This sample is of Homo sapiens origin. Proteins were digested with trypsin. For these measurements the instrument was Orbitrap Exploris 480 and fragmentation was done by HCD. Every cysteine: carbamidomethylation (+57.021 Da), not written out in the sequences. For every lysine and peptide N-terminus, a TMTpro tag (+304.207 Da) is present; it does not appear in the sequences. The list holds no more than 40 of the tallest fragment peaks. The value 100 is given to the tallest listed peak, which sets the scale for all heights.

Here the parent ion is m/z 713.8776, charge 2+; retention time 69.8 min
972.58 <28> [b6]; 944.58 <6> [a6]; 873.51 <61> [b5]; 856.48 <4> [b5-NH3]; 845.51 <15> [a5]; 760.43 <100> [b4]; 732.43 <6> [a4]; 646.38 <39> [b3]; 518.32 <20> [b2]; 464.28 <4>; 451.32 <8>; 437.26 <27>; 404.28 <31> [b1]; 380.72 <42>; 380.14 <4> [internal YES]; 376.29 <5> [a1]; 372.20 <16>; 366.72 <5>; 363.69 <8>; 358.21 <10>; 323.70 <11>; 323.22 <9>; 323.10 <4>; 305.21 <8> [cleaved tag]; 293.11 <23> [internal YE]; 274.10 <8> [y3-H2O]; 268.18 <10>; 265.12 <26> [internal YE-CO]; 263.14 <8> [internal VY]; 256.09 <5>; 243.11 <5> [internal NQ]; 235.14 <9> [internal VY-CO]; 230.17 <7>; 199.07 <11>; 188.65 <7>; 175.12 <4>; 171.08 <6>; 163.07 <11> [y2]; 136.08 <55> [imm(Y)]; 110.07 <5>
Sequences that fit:
1. VNQNLVYESG (prob. 0.99)
Mods: only the fixed ones; Calculated monoisotopic mass: 1425.7424 Da; Precursor error: -1.3 ppm; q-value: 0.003; Source protein: Apolipoprotein B-100 (APOB, P04114); Protein positions: 2970-2979; Measured neutral mass: 1425.741 Da; Specificity: one end was not made by the enzyme